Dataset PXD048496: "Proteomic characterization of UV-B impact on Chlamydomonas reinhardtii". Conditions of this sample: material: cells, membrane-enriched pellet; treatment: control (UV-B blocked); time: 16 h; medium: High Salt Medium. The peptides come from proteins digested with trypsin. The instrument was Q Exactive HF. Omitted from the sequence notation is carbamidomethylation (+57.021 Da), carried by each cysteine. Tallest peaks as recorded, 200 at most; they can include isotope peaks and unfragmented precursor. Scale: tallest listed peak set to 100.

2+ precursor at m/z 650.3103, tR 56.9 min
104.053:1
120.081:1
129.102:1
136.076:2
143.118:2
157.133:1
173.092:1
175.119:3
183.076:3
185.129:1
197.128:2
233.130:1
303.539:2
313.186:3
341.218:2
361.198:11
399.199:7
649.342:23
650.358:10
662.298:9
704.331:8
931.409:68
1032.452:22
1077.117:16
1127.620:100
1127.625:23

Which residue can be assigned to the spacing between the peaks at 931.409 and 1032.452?
A gap of 101.043 fits threonine (T), residue mass 101.048.

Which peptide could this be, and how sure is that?
GLPTGPDWDWR (prob. 0.99)

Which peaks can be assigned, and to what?
a(2) = 143.118, y(1) = 175.119, y(2) = 361.198, y(4) = 662.298, y(7) = 931.409, y(8) = 1032.452